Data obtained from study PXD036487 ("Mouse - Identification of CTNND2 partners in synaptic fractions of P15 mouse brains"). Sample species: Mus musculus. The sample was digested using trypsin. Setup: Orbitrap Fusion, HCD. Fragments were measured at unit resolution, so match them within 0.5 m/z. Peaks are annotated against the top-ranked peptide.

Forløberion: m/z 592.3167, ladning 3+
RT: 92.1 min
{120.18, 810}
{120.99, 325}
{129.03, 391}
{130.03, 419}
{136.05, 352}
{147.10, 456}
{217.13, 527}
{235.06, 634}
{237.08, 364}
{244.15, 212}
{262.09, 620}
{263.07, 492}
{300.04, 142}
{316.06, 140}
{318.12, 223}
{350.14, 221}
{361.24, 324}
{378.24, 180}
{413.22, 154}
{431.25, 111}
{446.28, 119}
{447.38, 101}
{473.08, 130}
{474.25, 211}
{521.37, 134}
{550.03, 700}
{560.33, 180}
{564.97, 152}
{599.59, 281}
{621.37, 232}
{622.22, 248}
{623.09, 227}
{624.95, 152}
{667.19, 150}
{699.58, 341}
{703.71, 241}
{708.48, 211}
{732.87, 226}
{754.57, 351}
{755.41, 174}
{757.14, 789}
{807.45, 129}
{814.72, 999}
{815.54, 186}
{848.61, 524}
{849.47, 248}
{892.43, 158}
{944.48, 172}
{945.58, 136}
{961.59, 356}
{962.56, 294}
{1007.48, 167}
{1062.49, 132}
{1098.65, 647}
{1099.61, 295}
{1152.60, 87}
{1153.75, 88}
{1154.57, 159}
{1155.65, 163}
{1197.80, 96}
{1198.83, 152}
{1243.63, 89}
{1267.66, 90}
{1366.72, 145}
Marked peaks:
ion	m/z
y1 +K	147.10
y2 +D	262.09
y3 +V	361.24
y4 +L	474.25
y5 +F	621.37
y7 +NI	848.61
y8 +I	961.59
y9 +H	1098.65
y9^2	550.03
y10 +V	1197.80
y10^2	599.59
y12^2 +SL	699.58
y13^2 +D	757.14
y14^2 +D	814.72
b3 +FDD	378.24
b9^2	521.37
b10 +I	1154.57
y1-18	129.03
y2-18	244.15
b5-18	560.33
a2	235.06
a3	350.14
imm F	120.18
y7+i	849.47
y9+i	1099.61
Call: FDDSLVHINIFLVDK
Confidence: high, 99%
Other contenders: nothing close
Chemical formula: C83H127N19O24 | Precursor error: -1.0 ppm | Bond coverage: 13 of 14 | Source protein: Vacuolar protein sorting 13D (Vps13d, B1ART2) | Protein positions: 1781-1795 | Measured neutral mass: 1773.928 Da | Residues whose order the peaks leave open: S4-L5